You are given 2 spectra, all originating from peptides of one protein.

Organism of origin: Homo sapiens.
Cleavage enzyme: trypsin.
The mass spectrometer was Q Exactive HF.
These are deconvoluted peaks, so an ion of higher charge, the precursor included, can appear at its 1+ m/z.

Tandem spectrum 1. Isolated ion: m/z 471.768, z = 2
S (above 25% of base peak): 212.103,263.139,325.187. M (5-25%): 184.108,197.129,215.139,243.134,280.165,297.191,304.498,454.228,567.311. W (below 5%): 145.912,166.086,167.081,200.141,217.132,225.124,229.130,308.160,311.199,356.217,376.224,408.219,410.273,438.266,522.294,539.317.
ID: ELIPNIPF - near certain, 98%
Peak assignments: 166.086 is y1, 184.108 is internal-PN-CO, 212.103 is internal-PN, 215.139 is a2, 225.124 is b2-H2O, 243.134 is b2, 263.139 is y2, 325.187 is internal-IPN, 356.217 is b3, 376.224 is y3, 539.317 is a5, 567.311 is b5

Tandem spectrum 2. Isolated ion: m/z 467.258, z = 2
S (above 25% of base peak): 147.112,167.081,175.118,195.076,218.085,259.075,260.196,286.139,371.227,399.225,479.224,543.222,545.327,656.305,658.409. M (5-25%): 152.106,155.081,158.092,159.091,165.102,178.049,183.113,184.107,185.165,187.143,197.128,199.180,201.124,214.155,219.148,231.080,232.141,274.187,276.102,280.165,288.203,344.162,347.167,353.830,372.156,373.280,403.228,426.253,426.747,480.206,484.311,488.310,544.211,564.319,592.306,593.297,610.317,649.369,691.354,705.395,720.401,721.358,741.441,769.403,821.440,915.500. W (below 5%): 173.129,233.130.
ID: QM(ox)LGDLIK - near certain, 99%
Peak assignments: 147.112 is y1, 259.075 is b2-NH3, 260.196 is y2, 276.102 is b2, 286.139 is internal-LGD, 371.227 is y7-CH4SO 2+, 372.156 is b3-NH3, 373.280 is y3, 399.225 is internal-LGDL, 403.228 is y7 2+, 488.310 is y4, 543.222 is b5-H2O, 544.211 is b5-NH3, 545.327 is y5, 610.317 is b6-CH4SO, 656.305 is b6-H2O, 658.409 is y6

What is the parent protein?
Pyruvate carboxylase, mitochondrial (PC, P11498).

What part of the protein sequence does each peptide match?
ELIPNIPF (632-639), QMLGDLIK (899-906).

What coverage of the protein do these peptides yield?
Of 1178 residues, they cover 16 (1%).